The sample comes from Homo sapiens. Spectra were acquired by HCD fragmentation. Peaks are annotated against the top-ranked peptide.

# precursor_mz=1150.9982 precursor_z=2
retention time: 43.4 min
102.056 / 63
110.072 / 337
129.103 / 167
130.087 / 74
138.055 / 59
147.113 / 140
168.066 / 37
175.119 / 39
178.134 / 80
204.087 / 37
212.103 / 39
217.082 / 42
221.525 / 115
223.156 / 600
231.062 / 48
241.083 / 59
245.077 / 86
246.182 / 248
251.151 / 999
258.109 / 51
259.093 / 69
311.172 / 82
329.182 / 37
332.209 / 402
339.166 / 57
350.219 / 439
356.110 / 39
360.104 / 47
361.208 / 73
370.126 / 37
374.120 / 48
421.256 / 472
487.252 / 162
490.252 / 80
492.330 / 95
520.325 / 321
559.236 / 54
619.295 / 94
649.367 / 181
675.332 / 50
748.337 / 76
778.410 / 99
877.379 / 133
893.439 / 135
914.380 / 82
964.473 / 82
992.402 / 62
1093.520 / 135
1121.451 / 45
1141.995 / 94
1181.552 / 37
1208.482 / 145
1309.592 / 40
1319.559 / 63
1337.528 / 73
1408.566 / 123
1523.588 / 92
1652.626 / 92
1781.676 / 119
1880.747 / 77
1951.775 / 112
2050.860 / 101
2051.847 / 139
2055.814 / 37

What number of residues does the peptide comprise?
Its length is 20 residues.

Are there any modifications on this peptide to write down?
No, there is none to report.

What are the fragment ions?
251.151,b2
223.156,a2
421.256,b4
350.219,b3
332.209,b3-H2O
110.072,imm H
520.325,b5
246.182,y2
649.367,b6
129.103,y1-H2O
1208.482,y10
147.113,y1
2051.847,y18 iso1
893.439,b8
1093.520,b10
877.379,y7
1408.566,y12
1781.676,y15
1951.775,y17
2050.860,y18
778.410,b7
492.330,a5
619.295,y5
1141.995,prec-H2O++
1652.626,y14
1523.588,y13
245.077,int(ED)
964.473,b9
490.252,y4
1880.747,y16
748.337,y6
130.087,y1-NH3
1337.528,y11
361.208,y3
259.093,int(EE)
102.056,imm E
992.402,y8
241.083,int(EE-H2O)
374.120,int(EED)
1121.451,y9
217.082,int(ES)
1309.592,b12
356.110,int(EED-H2O)
2055.814,b18

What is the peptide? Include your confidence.
HLVAVEEDAESEDEEEEDVK (very strong)